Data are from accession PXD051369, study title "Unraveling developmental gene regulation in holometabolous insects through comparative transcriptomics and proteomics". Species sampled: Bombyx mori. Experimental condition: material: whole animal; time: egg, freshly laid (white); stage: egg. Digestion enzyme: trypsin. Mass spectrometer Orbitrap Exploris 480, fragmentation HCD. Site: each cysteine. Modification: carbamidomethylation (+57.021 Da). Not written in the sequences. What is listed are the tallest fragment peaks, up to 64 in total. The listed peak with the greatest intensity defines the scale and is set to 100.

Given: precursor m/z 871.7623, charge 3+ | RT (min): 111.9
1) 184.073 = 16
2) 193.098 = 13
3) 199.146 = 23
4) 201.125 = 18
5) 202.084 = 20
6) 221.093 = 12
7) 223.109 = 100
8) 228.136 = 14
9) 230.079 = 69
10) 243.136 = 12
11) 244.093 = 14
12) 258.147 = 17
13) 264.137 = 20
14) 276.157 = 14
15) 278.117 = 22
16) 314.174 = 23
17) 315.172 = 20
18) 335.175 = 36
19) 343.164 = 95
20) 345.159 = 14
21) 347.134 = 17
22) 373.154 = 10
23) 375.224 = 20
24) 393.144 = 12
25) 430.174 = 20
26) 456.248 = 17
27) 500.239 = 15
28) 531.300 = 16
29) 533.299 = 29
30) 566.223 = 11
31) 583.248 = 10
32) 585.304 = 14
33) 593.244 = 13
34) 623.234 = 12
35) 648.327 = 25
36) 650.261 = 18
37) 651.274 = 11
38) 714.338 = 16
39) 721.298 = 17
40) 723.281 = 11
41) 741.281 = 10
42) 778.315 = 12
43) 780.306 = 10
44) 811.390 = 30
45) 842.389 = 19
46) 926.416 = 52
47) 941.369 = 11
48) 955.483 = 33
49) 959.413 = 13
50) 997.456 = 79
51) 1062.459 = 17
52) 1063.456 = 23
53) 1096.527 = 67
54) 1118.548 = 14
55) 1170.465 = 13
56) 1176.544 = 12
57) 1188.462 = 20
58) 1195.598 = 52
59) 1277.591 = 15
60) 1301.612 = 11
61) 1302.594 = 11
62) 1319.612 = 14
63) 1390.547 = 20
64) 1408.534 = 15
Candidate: NDILEEQLYNSVVVADYDSAVEK (prob. 0.99)
PTMs: none | Chemical formula: C114H177N27O43 | Intensity explained: 54% | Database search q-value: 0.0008
Explained peaks:
1) 184.073 = 16 unknown
2) 193.098 = 13 unknown
3) 199.146 = 23 internal VV
4) 201.125 = 18 unknown
5) 202.084 = 20 a2
6) 221.093 = 12 unknown
7) 223.109 = 100 unknown
8) 228.136 = 14 unknown
9) 230.079 = 69 b2
10) 243.136 = 12 internal LE
11) 244.093 = 14 unknown
12) 258.147 = 17 y2-H2O
13) 264.137 = 20 unknown
14) 276.157 = 14 y2
15) 278.117 = 22 internal YN
16) 314.174 = 23 unknown
17) 315.172 = 20 a3
18) 335.175 = 36 unknown
19) 343.164 = 95 b3
20) 345.159 = 14 unknown
21) 347.134 = 17 unknown
22) 373.154 = 10 unknown
23) 375.224 = 20 y3
24) 393.144 = 12 unknown
25) 430.174 = 20 unknown
26) 456.248 = 17 b4
27) 500.239 = 15 internal LEEQ
28) 531.300 = 16 unknown
29) 533.299 = 29 y5
30) 566.223 = 11 unknown
31) 583.248 = 10 unknown
32) 585.304 = 14 unknown
33) 593.244 = 13 unknown
34) 623.234 = 12 unknown
35) 648.327 = 25 y6
36) 650.261 = 18 unknown
37) 651.274 = 11 unknown
38) 714.338 = 16 b6
39) 721.298 = 17 unknown
40) 723.281 = 11 unknown
41) 741.281 = 10 unknown
42) 778.315 = 12 unknown
43) 780.306 = 10 unknown
44) 811.390 = 30 y7
45) 842.389 = 19 b7
46) 926.416 = 52 y8
47) 941.369 = 11 unknown
48) 955.483 = 33 b8
49) 959.413 = 13 unknown
50) 997.456 = 79 y9
51) 1062.459 = 17 unknown
52) 1063.456 = 23 unknown
53) 1096.527 = 67 y10
54) 1118.548 = 14 b9
55) 1170.465 = 13 unknown
56) 1176.544 = 12 unknown
57) 1188.462 = 20 unknown
58) 1195.598 = 52 y11
59) 1277.591 = 15 unknown
60) 1301.612 = 11 b11-H2O
61) 1302.594 = 11 b11-NH3
62) 1319.612 = 14 b11
63) 1390.547 = 20 unknown
64) 1408.534 = 15 unknown